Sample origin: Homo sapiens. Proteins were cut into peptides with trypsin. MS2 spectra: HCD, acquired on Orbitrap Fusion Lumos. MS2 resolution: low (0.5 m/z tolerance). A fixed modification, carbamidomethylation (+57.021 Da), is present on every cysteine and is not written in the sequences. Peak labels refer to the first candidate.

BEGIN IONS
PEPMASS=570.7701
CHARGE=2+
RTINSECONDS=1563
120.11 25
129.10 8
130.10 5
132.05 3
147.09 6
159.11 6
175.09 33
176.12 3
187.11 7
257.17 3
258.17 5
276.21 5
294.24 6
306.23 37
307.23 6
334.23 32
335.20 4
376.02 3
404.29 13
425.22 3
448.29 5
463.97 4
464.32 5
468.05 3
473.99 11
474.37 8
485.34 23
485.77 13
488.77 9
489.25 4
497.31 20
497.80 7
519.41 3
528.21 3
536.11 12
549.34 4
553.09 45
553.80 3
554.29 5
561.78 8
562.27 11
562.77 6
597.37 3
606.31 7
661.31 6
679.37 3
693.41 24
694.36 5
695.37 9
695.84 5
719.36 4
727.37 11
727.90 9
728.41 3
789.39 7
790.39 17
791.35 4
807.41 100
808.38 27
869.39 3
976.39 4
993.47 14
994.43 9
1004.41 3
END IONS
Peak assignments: 147.09 = y1 +K, 276.21 = y2 +E, 404.29 = y3 +K, 519.41 = y4 +D, 606.31 = y5 +S, 693.41 = y6 +S, 807.41 = y7 +N, 993.47 = y8 +W, 497.31 = y8²⁺, 334.23 = b2 +FW, 448.29 = b3 +N, 129.10 = y1-H2O, 258.17 = y2-H2O, 789.39 = y7-H2O, 790.39 = y7-NH3, 719.36 = b6-H2O, 306.23 = a2, 561.78 = p-H2O²⁺, 159.11 = immonium W, 694.36 = y6 13C, 791.35 = y7-NH3 13C, 808.38 = y7 13C
Proposed sequence: FWNSSDKEK
How sure: 0.99
PTMs: none
Calculated mass: 1139.5247 Da
Explained intensity: 51%
Bond coverage: 8 of 8
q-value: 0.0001
Source protein: LINE-1 type transposase domain-containing protein 1 (L1TD1, Q5T7N2)
Taxon: Homo sapiens
Observed mass: 1139.526 Da
Order taken from the database: none